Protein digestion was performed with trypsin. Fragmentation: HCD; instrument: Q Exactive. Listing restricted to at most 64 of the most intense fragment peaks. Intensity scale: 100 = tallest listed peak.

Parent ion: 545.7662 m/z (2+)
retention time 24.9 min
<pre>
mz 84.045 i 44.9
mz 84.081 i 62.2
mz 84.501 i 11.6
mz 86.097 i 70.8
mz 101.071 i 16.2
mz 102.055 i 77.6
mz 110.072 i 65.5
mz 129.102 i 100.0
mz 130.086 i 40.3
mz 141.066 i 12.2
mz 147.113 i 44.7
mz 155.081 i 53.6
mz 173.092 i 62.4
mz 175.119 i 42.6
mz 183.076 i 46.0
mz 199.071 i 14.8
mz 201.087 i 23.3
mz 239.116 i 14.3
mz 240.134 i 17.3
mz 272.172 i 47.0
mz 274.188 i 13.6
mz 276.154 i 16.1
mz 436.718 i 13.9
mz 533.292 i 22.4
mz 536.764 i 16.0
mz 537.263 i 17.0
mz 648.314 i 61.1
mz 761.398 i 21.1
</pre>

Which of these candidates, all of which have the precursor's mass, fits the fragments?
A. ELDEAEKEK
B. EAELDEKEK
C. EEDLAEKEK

B fits best. Totals of matched b and y ions: 3 for A, 6 for B and 3 for C.

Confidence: 0.99
Peak labels: 147.113 = y1 | 276.154 = y2 | 533.292 = y4 | 648.314 = y5 | 761.398 = y6 | 201.087 = b2 | 129.102 = y1-H2O | 130.086 = y1-NH3 | 436.718 = y7-H2O++ | 183.076 = b2-H2O | 102.055 = a1 | 173.092 = a2 | 536.764 = parent-H2O++ | 84.045 = imm(E-H2O) | 84.081 = imm(K-NH3) | 86.097 = imm(L/I) | 537.263 = parent-H2O++ isotope